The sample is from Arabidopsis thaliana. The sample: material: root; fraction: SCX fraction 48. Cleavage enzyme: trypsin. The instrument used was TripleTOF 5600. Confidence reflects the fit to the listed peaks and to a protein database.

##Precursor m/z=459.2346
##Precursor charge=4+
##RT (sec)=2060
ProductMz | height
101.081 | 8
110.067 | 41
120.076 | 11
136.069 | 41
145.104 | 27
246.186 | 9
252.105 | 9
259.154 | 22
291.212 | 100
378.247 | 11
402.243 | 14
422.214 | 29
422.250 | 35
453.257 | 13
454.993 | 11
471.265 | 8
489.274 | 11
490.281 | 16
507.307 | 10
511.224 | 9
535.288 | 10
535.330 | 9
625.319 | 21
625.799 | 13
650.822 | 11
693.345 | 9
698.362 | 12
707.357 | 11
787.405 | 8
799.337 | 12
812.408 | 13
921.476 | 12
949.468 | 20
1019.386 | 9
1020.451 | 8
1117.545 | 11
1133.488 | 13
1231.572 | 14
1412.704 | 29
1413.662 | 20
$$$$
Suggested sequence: (+144.10)-NYIYGGHVSNYMK(+144.10)
Estimated probability: 99%
Alternatives: nothing close
Mods: an iTRAQ 4-plex tag on the N-terminus and an iTRAQ 4-plex tag on K13
Molecular formula: C78[13C]6H124N20[15N]2O22S
Calculated mass: 1832.9123 Da
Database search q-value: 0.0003
Order not shown by the fragments: I3-Y4, V8-N10
Ions assigned: y1 at 291.212, y2 at 422.250, y11 at 1412.704, b2 at 422.214, b1 at 259.154, b10^2 at 625.319, b7 at 949.468, b6 at 812.408, b4 at 698.362, b9-H2O at 1117.545, a3 at 507.307